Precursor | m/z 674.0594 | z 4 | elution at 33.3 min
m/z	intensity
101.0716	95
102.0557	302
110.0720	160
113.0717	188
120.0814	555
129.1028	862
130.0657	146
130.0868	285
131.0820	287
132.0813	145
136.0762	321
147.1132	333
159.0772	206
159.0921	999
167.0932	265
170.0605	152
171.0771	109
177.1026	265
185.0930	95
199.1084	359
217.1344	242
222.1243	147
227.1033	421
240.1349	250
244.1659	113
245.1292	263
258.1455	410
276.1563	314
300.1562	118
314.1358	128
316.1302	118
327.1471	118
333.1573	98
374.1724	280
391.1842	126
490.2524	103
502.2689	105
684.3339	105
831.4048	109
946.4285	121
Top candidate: GTWEKPFEPESTTEQDFH[+57.0215]VDEK (0.40)
Precursor neutral mass: 2692.208 Da
Peak assignments: 159.0921: immonium W, 129.1028: y1-H2O, 120.0814: immonium F, 227.1033: internal EP, 258.1455: y2-H2O, 199.1084: internal EP-CO, 147.1132: y1, 276.1563: y2, 102.0557: immonium E, 131.0820: a2, 130.0868: y1-NH3, 374.1724: internal PFE, 245.1292: internal PF, 217.1344: internal PF-CO, 159.0772: b2, 110.0720: immonium H, 314.1358: internal PES, 391.1842: y3, 946.4285: y7, 327.1471: b3-H2O, 316.1302: internal WE, 831.4048: y6, 684.3339: y5, 502.2689: internal EKPF, 490.2524: y4, 101.0716: immonium Q

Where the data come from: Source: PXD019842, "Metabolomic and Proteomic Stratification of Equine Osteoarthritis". Sample organism: Equus caballus. The sample: material: synovial fluid; extract: native (no depletion). Proteins were digested with trypsin. What were the spectra measured on? Q Exactive.